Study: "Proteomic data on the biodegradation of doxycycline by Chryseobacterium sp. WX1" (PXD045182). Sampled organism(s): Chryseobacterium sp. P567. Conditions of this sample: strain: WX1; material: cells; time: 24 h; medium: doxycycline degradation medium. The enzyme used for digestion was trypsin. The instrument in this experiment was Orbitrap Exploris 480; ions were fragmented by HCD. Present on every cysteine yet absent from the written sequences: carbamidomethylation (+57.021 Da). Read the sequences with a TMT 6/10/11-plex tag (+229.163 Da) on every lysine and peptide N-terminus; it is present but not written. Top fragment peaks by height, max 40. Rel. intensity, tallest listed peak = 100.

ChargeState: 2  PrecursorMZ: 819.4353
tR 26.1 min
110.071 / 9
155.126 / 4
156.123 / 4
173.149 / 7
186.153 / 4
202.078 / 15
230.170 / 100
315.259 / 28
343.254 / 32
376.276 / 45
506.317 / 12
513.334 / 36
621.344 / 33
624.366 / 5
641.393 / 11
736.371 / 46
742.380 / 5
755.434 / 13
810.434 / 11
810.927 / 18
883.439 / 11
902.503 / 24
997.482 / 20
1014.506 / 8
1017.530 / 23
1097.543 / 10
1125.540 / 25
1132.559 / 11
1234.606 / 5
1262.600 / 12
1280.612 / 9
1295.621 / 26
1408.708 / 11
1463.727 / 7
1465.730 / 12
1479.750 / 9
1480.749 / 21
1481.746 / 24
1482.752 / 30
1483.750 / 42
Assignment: IYDDFNQHK
Reliability: confident, 99%
PTMs: only the fixed ones
Elemental formula: C69[13C]8H114N16[15N]2O21
Theoretical neutral mass: 1636.8615 Da
Precursor error: -3.3 ppm
Intensity explained: 73%
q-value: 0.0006
Explained peaks: 376.276 = y1, 513.334 = y2, 641.393 = y3, 755.434 = y4, 902.503 = y5, 1017.530 = y6, 1132.559 = y7, 1295.621 = y8, 343.254 = b1, 506.317 = b2, 621.344 = b3, 736.371 = b4, 883.439 = b5, 997.482 = b6, 1125.540 = b7, 1262.600 = b8, 624.366 = y3-NH3, 315.259 = a1, 1097.543 = a7, 1234.606 = a8, 810.434 = p-H2O^2, 810.927 = p-NH3^2, 110.071 = imm. H, 230.170 = tag ion